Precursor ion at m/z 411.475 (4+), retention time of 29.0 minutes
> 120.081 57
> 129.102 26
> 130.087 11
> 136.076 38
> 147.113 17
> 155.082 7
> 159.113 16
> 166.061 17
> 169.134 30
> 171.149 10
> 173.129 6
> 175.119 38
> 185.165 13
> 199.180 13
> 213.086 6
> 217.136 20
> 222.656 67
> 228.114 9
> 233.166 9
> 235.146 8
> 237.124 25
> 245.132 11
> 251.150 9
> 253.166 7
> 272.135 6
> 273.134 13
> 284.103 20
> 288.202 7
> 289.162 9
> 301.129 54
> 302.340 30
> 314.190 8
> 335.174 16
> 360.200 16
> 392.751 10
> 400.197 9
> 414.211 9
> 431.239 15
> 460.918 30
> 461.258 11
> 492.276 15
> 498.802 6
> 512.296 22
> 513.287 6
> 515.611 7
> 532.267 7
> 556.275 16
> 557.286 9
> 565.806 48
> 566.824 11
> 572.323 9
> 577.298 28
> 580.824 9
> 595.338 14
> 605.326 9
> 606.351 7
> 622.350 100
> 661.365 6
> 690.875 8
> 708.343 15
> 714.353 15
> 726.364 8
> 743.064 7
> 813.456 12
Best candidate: VYHLFIRPGEAANR [99%]
Modified residues: none | Chemical formula: C75H115N23O19 | Calculated mass: 1641.8740 Da | Explained intensity: 48% | Neutral mass: 1641.871 Da | Order taken from the database: V1-Y2, I6-R7, P8-E10
Fragment ions:
| m/z | ion |
|---|---|
| 120.08 | immonium F |
| 136.08 | immonium Y |
| 155.08 | int PG |
| 175.12 | y1 |
| 235.15 | a2 |
| 245.13 | b2-H2O |
| 251.15 | int HL |
| 272.14 | y2-NH3 |
| 273.13 | int YH-CO |
| 289.16 | y2 |
| 301.13 | int YH |
| 360.20 | y3 |
| 400.20 | b3 |
| 414.21 | y4-NH3 |
| 431.24 | y4 |
| 460.92 | y12^3 |
| 492.28 | y9^2 |
| 513.29 | b4 |
| 557.29 | y10-NH3^2 |
| 565.81 | y10^2 |
| 622.35 | y11^2 |
| 690.88 | y12^2 |
| 714.35 | y7 |
| 726.36 | b13-NH3^2 |

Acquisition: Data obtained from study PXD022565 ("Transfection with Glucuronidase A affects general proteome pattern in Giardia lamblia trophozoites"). The sample was prepared from Giardia duodenalis assemblage B. Experimental condition: strain: WBC6; material: trophozoites; genotype: wild type (untransfected); medium: modified TYI-S-33. enzyme=trypsin. The fragmentation method was HCD, and the measurements were made on Q Exactive HF.